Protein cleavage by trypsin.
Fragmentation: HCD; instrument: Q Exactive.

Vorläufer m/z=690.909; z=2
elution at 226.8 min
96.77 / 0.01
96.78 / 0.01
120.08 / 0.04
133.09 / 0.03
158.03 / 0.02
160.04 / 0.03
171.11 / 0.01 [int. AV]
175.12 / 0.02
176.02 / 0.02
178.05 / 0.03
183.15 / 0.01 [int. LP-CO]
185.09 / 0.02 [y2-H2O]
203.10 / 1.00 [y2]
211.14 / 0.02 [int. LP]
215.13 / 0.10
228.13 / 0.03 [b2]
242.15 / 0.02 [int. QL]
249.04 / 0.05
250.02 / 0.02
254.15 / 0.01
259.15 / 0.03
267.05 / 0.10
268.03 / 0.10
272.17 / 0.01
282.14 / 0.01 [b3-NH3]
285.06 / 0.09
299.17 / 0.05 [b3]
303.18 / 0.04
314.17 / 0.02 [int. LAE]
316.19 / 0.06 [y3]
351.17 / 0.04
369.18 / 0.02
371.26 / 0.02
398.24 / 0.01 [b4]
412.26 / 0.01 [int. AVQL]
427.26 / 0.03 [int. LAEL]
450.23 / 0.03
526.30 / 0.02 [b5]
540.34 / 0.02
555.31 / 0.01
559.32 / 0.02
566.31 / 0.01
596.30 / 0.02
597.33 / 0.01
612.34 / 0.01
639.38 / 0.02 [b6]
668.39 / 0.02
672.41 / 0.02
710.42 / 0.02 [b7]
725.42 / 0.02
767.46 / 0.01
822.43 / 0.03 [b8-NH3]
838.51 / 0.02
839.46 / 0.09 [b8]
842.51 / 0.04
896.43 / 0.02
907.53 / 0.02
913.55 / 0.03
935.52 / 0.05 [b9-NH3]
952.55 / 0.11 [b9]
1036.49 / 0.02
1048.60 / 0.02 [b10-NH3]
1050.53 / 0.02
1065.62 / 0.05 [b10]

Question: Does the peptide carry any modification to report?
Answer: No, none to report.

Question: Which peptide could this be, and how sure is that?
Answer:
1) LNAVQLAELLLPS (0.99)

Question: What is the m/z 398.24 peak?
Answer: m/z 398.24 = b4; the first 4 residues (LNAV), charge 1+.

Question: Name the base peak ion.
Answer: m/z 203.10, ion y2, the last 2 residues (PS), charge 1+.

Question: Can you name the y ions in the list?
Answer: y2 and y3.